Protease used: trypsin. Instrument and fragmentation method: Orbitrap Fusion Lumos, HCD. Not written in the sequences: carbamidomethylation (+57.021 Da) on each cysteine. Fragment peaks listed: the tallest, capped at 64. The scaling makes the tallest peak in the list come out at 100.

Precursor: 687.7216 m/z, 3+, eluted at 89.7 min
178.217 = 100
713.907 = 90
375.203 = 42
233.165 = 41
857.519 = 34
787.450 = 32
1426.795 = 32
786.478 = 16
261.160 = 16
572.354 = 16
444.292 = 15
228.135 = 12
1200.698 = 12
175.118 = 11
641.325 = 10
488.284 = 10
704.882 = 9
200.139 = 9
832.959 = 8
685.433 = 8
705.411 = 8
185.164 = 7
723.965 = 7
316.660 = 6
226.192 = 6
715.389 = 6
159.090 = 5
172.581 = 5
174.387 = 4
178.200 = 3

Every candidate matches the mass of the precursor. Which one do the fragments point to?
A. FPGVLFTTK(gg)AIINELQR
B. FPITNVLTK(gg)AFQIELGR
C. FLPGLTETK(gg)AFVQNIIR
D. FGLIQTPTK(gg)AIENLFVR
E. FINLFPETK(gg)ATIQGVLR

It is E, FINLFPETK(gg)ATIQGVLR. The matched b and y ions number 1 for A, 1 for B, 2 for C, 1 for D and 13 for E.

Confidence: confident, 99%
Fragment matches:
| m/z | ion |
|---|---|
| 175.12 | y(1) |
| 200.14 | int(IN-CO) |
| 228.14 | int(IN) |
| 233.17 | a(2) |
| 261.16 | b(2) |
| 375.20 | b(3) |
| 444.29 | y(4) |
| 488.28 | b(4) |
| 572.35 | y(5) |
| 641.33 | int(PETK(gg)A) |
| 685.43 | y(6) |
| 713.91 | y(12)^2 |
| 715.39 | b(6)-NH3 |
| 786.48 | y(7) |
| 787.45 | y(13)^2 |
| 857.52 | y(8) |
| 1200.70 | y(10) |
| 1426.80 | y(12) |